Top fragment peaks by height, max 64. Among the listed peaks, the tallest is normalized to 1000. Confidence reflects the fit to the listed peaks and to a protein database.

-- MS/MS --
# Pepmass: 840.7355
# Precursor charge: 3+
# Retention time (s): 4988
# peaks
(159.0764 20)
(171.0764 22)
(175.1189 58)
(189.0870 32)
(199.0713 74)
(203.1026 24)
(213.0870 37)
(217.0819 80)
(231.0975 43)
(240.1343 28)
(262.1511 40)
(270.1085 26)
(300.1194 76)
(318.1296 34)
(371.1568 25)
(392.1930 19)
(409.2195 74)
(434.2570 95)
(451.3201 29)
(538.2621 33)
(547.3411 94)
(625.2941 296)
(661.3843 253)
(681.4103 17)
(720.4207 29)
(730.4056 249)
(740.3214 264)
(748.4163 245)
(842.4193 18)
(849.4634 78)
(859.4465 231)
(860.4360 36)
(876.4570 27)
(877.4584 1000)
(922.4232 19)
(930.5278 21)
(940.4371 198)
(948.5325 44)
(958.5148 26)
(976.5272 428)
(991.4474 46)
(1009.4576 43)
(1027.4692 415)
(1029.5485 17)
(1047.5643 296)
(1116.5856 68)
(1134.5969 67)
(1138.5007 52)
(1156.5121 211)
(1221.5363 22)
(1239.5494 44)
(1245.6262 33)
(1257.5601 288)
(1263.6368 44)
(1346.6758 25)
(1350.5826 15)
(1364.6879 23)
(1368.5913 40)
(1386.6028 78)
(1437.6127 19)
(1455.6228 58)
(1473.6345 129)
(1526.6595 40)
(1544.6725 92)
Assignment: [TMTpro]-ELNSEVASETESTVDSEFSR (prob. 99%)
Elemental formula: C98[13C]7H167N25[15N]2O44
Theoretical neutral mass: 2519.1836 Da
Explained intensity: 96%
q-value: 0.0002
Measured neutral mass: 2519.185 Da
Peak labels: int(AS) = 159.0764, int(ST-H2O) = 171.0764, y(1) = 175.1189, int(ST) = 189.0870, int(SE-H2O) = 199.0713, int(ET-CO) = 203.1026, int(ET-H2O) = 213.0870, int(SE) = 217.0819, int(ET) = 231.0975, y(2) = 262.1511, int(SET-H2O) = 300.1194, int(SET) = 318.1296, y(3)-NH3 = 392.1930, y(3) = 409.2195, b(1) = 434.2570, y(4) = 538.2621, b(2) = 547.3411, y(5) = 625.2941, b(3) = 661.3843, a(4) = 720.4207, b(4)-H2O = 730.4056, y(6) = 740.3214, b(4) = 748.4163, a(5) = 849.4634, b(5)-H2O = 859.4465, b(5)-NH3 = 860.4360, b(5) = 877.4584, y(8)-H2O = 922.4232, y(8) = 940.4371, a(6) = 948.5325, b(6)-H2O = 958.5148, b(6) = 976.5272, y(9)-H2O = 1009.4576, y(9) = 1027.4692, b(7)-H2O = 1029.5485, b(7) = 1047.5643, b(8)-H2O = 1116.5856, b(8) = 1134.5969, y(10)-H2O = 1138.5007, y(10) = 1156.5121, y(11)-H2O = 1239.5494, b(9)-H2O = 1245.6262, y(11) = 1257.5601, b(9) = 1263.6368, b(10)-H2O = 1346.6758, b(10) = 1364.6879, y(12)-H2O = 1368.5913, y(12) = 1386.6028, y(13)-H2O = 1455.6228, y(13) = 1473.6345, y(14)-H2O = 1526.6595, y(14) = 1544.6725

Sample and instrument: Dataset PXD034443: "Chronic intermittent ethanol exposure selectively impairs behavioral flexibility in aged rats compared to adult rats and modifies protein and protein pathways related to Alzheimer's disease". The analysed material came from Rattus norvegicus. Recorded for this sample: material: hippocampus; time: young adult (8 weeks old at start); tmt mix: ethanol gavage and water gavage rats; fraction: 1. Proteins were proteolysed with trypsin. Data acquired on Q Exactive HF.